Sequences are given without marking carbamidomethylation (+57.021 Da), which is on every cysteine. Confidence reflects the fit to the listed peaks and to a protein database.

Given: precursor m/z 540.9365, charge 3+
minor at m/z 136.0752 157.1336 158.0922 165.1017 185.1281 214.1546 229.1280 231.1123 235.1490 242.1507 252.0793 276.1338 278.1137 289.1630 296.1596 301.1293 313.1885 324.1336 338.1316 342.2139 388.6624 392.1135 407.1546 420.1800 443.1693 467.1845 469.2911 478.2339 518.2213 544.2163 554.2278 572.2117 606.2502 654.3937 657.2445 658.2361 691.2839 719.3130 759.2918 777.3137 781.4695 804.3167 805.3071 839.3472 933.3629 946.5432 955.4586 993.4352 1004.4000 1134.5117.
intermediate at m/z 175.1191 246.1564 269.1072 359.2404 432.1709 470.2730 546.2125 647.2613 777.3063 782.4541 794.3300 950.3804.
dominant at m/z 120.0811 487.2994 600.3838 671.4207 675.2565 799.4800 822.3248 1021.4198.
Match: MHYNEFQALQLAR - 0.99
Formula: C72H109N21O20S
Calculated mass: 1619.7878 Da
Precursor error: -0.1 ppm
Share of listed intensity explained: 91%
Backbone bonds with an ion: 11 of 12
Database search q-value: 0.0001
Neutral mass: 1619.788 Da
Annotation: 120.0811 F immonium | 136.0752 Y immonium | 157.1336 int. AL-CO | 158.0922 y1-NH3 | 175.1191 y1 | 185.1281 int. AL | 214.1546 int. LQ-CO | 229.1280 y2-NH3 | 242.1507 int. LQ | 246.1564 y2 | 269.1072 b2 | 276.1338 int. FQ | 278.1137 int. YN | 301.1293 int. HY | 313.1885 int. QAL | 338.1316 b5^2+ | 342.2139 y3-NH3 | 359.2404 y3 | 407.1546 int. YNE | 432.1709 b3 | 467.1845 b7-NH3^2+ | 469.2911 y4-H2O | 470.2730 y4-NH3 | 487.2994 y4 | 518.2213 a4 | 544.2163 int. HYNE | 546.2125 b4 | 554.2278 int. YNEF | 600.3838 y5 | 647.2613 a5 | 654.3937 y6-NH3 | 657.2445 b5-H2O | 658.2361 b5-NH3 | 671.4207 y6 | 675.2565 b5 | 782.4541 y7-NH3 | 794.3300 a6 | 799.4800 y7 | 804.3167 b6-H2O | 822.3248 b6 | 933.3629 b7-NH3 | 946.5432 y8 | 950.3804 b7 | 1004.4000 b8-NH3 | 1021.4198 b8 | 1134.5117 b9

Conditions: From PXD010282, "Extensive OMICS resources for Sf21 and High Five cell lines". The study's record names Spodoptera frugiperda and Trichoplusia ni. Sample conditions: strain: High Five; material: cells; extract: tryptic peptides, high pH reversed-phase prefractionated; method: MaxQuant Andromeda peak list, HCD FTMS. Protein cleavage by trypsin. Peaks come from MaxQuant's processed lists, in which most multiply charged fragments are given as 1+.